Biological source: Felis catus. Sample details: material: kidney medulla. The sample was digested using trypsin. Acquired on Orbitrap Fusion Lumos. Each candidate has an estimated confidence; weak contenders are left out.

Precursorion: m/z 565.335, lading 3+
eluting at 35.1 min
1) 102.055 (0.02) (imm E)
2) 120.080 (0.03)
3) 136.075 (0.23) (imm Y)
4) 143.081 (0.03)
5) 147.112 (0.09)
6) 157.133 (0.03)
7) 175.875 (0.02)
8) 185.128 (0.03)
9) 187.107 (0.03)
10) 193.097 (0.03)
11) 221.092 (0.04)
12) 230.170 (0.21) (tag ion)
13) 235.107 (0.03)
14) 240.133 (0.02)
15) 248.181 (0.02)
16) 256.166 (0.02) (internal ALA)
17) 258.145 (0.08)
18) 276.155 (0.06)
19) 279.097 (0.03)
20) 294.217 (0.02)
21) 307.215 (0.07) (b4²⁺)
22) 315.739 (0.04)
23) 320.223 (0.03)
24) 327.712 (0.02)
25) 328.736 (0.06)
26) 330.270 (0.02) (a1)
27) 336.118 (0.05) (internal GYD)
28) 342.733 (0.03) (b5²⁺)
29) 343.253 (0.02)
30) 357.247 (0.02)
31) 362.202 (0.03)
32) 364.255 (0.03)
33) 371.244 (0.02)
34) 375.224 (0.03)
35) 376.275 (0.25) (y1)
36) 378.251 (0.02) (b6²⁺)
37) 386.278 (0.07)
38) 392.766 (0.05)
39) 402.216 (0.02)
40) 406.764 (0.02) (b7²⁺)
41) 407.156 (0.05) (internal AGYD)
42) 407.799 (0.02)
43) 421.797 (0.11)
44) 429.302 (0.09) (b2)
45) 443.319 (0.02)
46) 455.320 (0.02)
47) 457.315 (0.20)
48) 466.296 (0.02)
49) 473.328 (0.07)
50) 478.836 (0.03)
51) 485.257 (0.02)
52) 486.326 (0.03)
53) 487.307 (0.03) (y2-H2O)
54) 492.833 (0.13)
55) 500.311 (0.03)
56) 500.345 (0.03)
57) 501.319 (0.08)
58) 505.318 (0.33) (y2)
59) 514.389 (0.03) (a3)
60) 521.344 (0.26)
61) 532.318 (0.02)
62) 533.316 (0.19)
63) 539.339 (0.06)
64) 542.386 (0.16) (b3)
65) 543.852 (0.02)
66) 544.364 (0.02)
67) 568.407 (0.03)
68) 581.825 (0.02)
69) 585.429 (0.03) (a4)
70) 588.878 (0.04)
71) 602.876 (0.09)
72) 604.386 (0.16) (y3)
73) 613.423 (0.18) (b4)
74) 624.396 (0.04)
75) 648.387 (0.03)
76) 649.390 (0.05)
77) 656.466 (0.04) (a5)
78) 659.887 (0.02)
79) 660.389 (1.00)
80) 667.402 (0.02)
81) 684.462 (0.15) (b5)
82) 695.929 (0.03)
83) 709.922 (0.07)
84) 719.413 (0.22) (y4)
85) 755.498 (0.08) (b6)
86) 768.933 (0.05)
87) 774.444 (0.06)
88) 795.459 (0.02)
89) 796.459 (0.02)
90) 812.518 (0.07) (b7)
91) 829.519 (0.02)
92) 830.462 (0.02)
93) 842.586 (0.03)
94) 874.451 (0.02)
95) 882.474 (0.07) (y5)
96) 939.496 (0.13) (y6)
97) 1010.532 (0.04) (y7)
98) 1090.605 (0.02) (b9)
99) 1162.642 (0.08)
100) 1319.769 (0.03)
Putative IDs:
* K[+229.1629]ALAAAGYDVEK[+229.1629] | 95%
Modified residues: a TMT 6/10/11-plex tag on K1 and a TMT 6/10/11-plex tag on K12
Molecular formula: C71[13C]8H130N16[15N]2O22
Share of listed intensity explained: 40%
Cleavages seen: 10 of 11
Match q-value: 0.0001
Observed mass: 1692.983 Da
Stretches of unproven order: K1-A2